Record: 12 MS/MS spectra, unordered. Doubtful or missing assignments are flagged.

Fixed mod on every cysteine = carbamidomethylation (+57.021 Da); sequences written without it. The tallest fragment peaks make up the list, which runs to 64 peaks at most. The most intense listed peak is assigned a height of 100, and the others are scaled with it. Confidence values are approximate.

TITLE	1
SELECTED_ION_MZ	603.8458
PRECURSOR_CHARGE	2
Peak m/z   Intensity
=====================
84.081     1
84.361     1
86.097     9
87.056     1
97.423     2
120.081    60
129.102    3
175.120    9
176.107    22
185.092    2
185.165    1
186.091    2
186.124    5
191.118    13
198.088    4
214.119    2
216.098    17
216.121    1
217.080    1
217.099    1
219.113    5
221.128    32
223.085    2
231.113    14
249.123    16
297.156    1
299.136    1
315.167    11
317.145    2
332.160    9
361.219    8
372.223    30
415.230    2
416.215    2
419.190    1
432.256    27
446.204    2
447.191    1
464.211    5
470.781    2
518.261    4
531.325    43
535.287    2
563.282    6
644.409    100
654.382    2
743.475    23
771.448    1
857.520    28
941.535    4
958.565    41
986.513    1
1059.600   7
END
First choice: FTTNVLVASVR
Certainty: high
Fragment ions:
175.120: y1
361.219: y3
432.256: y4
531.325: y5
644.409: y6
743.475: y7
857.520: y8
958.565: y9
249.123: b2
464.211: b4
563.282: b5
415.230: y4-NH3
941.535: y9-NH3
470.781: y9-H2O^2
231.113: b2-H2O
332.160: b3-H2O
446.204: b4-H2O
447.191: b4-NH3
221.128: a2
535.287: a5
186.124: int. NV-CO
198.088: int. TN-H2O
214.119: int. NV
216.098: int. TN
297.156: int. TNV-H2O
299.136: int. TTN-H2O
315.167: int. TNV
317.145: int. TTN
416.215: int. TTNV
86.097: imm L/I
87.056: imm N
120.081: imm F

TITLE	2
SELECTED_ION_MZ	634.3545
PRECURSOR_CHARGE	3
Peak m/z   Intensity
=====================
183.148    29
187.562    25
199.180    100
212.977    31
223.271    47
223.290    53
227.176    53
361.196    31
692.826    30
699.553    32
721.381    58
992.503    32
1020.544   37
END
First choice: LLEPLAMLWIVHYFR
Certainty: low
Fragment ions:
721.381: y5
361.196: y5^2
1020.544: y7
227.176: b2
199.180: a2

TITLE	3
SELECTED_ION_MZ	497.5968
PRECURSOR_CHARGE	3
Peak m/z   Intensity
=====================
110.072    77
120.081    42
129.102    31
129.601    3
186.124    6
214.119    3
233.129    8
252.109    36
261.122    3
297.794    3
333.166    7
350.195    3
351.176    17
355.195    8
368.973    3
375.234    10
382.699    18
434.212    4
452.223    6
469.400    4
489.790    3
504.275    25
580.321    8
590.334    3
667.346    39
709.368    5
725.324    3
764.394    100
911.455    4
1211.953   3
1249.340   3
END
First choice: HNVTKFPYEISR
Certainty: high
Fragment ions:
375.234: y3
504.275: y4
667.346: y5
764.394: y6
382.699: y6^2
911.455: y7
252.109: b2
351.176: b3
452.223: b4
580.321: b5
333.166: b3-H2O
434.212: b4-H2O
709.368: b6-H2O
355.195: b6-H2O^2
186.124: int. NV-CO
214.119: int. NV
233.129: int. PY-CO
261.122: int. PY
110.072: imm H
120.081: imm F

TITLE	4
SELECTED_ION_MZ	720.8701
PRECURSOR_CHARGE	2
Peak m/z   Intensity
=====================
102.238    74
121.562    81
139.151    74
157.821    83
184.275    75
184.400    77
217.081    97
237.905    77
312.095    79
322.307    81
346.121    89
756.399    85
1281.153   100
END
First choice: SEELASTYSVARK
Certainty: low
Fragment ions:
217.081: b2
346.121: b3

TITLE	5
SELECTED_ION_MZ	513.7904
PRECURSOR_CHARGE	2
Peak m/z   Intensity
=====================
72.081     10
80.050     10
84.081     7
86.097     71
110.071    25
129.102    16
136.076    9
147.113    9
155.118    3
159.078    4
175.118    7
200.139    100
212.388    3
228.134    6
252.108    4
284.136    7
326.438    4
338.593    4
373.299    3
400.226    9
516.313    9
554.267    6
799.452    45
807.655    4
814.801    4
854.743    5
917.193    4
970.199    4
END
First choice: NIPWAQAVK
Certainty: fairly high
Fragment ions:
147.113: y1
516.313: y5
799.452: y7
400.226: y7^2
228.134: b2
129.102: y1-H2O
200.139: a2
284.136: int. PW
554.267: int. PWAQA
72.081: imm V
84.081: imm K-NH3
86.097: imm L/I

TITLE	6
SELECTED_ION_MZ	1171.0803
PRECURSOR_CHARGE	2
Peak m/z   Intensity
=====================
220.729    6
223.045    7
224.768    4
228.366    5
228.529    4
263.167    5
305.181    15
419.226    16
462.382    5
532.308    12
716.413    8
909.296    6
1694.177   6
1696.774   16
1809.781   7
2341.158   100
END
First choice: DELLECYRNEFGVAILNSAK
Certainty: low
Fragment ions:
305.181: y3
419.226: y4
532.308: y5
1696.774: b14
2341.158: precursor

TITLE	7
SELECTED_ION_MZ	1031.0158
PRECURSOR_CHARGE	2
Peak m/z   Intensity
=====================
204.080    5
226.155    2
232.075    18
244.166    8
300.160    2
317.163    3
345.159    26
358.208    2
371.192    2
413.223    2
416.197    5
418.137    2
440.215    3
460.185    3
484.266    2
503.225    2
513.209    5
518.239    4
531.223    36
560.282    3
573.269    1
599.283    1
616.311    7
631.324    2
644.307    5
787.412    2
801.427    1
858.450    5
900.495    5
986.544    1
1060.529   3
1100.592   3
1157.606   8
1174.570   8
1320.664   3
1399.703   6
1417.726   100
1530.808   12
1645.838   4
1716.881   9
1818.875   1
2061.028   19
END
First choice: CAIADIPYGGGKGGIICNPK
Certainty: high
Fragment ions:
244.166: y2
358.208: y3
518.239: y4
631.324: y5
801.427: y7
858.450: y8
986.544: y9
1100.592: y11
1157.606: y12
1320.664: y13
1417.726: y14
1530.808: y15
1645.838: y16
1716.881: y17
232.075: b2
345.159: b3
416.197: b4
531.223: b5
644.307: b6
226.155: y2-H2O
513.209: b5-H2O
204.080: a2
317.163: a3
503.225: a5
616.311: a6
2061.028: precursor
371.192: int. AIAD
560.282: int. PYGGGK

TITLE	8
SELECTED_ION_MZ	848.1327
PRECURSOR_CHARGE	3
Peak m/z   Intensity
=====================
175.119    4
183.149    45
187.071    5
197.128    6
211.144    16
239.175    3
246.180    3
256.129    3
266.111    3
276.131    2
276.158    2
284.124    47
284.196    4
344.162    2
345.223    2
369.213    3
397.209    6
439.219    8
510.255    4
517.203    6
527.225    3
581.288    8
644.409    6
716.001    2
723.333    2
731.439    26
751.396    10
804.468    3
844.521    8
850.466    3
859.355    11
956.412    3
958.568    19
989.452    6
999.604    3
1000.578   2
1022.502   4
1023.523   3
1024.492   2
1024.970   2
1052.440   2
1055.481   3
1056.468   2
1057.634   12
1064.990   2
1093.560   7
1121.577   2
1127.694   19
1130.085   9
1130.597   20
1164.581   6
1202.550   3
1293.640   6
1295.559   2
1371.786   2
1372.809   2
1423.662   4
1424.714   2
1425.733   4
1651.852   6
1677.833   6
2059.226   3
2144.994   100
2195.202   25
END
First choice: AVIPVM[+15.9949]MNGNKGGSIVNISSVLGIR
Certainty: low
Not ruled out: AVIPVMM[+15.9949]NGNKGGSIVNISSVLGIR (low)
Too few site-determining ions to place the modification firmly.
Fragment ions for the leading candidate:
175.119: y1
345.223: y3
644.409: y6
731.439: y7
844.521: y8
958.568: y9
1057.634: y10
1371.786: y14
1130.085: y22^2
284.196: b3
1023.523: y20-NH3^2
2195.202: y22-CH4SO
1121.577: y22-NH3^2
1130.597: y22^2 13C

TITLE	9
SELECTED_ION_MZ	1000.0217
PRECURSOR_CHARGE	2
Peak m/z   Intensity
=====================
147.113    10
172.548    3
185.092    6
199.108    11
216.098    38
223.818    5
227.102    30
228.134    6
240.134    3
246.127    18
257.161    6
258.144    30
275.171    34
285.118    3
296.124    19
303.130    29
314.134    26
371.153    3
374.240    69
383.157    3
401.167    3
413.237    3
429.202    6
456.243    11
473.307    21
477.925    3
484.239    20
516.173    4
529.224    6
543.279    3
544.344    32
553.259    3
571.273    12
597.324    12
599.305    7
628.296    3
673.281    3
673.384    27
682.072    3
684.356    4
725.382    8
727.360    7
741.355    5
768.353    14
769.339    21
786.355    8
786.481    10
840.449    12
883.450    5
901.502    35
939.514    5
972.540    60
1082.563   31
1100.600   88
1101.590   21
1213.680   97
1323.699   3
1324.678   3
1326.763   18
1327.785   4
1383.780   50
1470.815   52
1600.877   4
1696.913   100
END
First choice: TNSPESGLIQADIEAVVQK
Certainty: high
Fragment ions:
147.113: y1
275.171: y2
374.240: y3
473.307: y4
544.344: y5
673.384: y6
786.481: y7
901.502: y8
972.540: y9
1100.600: y10
1213.680: y11
1326.763: y12
1383.780: y13
1470.815: y14
1696.913: y16
216.098: b2
303.130: b3
529.224: b5
673.281: b7
786.355: b8
257.161: y2-H2O
258.144: y2-NH3
840.449: y16-NH3^2
285.118: b3-H2O
383.157: b4-NH3
768.353: b8-H2O
769.339: b8-NH3
185.092: int. SP
199.108: int. PE-CO
227.102: int. PE
228.134: int. VQ
296.124: int. SPE-H2O
314.134: int. SPE
401.167: int. SPES
413.237: int. IEAV
484.239: int. PESGL
597.324: int. PESGLI

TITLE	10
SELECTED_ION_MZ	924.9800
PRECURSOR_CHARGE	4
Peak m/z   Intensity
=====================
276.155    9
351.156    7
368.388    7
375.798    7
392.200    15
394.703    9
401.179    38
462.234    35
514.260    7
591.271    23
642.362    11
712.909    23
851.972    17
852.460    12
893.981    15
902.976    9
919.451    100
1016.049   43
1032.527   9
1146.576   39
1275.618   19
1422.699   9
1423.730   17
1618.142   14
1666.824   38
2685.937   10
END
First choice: REDLKPLFIVGGVYDTLNPFFENITNIEWEK
Certainty: fairly high
Fragment ions:
276.155: y2
462.234: y3
591.271: y4
919.451: y7
1032.527: y8
1146.576: y9
1275.618: y10
1422.699: y11
1666.824: y13
401.179: b3
514.260: b4
642.362: b5
712.909: b13^2
851.972: b15^2
1016.049: b18^2
893.981: b16-NH3^2
392.200: int. PFF

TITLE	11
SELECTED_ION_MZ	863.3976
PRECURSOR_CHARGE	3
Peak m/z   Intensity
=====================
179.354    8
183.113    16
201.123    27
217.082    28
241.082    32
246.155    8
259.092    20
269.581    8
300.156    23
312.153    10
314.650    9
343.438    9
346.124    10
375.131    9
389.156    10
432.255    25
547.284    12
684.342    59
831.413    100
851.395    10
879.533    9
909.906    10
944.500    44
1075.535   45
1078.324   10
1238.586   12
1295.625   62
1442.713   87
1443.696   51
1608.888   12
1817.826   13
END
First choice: LSEEEALDCVFGYMIFHDVSAR
Certainty: high
Fragment ions:
246.155: y2
432.255: y4
547.284: y5
684.342: y6
831.413: y7
944.500: y8
1075.535: y9
1238.586: y10
1295.625: y11
1442.713: y12
851.395: y14^2
201.123: b2
183.113: b2-H2O
312.153: b3-H2O
217.082: int. SE
241.082: int. EE-H2O
259.092: int. EE
300.156: int. ALD
346.124: int. SEE
375.131: int. DCV

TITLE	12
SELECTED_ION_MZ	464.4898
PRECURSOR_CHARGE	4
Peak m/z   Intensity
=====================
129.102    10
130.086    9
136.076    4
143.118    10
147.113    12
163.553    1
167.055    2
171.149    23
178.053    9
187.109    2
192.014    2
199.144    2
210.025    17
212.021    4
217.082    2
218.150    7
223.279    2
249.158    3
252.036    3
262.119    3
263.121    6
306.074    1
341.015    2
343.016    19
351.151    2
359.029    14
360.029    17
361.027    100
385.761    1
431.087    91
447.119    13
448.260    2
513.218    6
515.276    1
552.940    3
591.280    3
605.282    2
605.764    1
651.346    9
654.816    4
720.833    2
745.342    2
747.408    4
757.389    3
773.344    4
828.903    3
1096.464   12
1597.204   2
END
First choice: VVDEADRSVHDALMVAK
Certainty: fairly high
Fragment ions:
147.113: y1
218.150: y2
448.260: y4
747.408: y7
828.903: y15^2
552.940: y15^3
199.144: b2
129.102: y1-H2O
130.086: y1-NH3
171.149: a2

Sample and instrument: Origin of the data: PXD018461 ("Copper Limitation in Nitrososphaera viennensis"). The sample analysed here came from Nitrososphaera viennensis EN76. The proteins underwent trypsin digestion. Note that the instrument was Q Exactive Plus. These are deconvoluted peaks, so an ion of higher charge, the precursor included, can appear at its 1+ m/z.